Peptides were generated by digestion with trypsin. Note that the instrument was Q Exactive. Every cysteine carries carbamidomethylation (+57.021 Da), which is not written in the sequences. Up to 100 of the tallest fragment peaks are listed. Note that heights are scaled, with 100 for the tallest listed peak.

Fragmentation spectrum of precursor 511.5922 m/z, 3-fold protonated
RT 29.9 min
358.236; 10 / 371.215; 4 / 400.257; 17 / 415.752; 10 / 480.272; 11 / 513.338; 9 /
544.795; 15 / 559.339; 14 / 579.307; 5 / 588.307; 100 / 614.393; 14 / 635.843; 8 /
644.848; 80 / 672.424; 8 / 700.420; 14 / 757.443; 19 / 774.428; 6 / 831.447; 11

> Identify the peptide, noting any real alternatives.
DELSEEDRLTVAR - 99%

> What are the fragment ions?
y6^2+ = 358.236 | y7^2+ = 415.752 | y8^2+ = 480.272 | y9^2+ = 544.795 | y10^2+ = 588.307 | y11^2+ = 644.848 | y10-18^2+ = 579.307 | y11-18^2+ = 635.843

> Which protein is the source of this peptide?
ATP synthase subunit beta, chloroplastic (atpB, P19366), residues 411 to 423.

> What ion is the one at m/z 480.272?
The ion y8^2+ accounts for m/z 480.272: the last 8 residues (EDRLTVAR), charge 2+.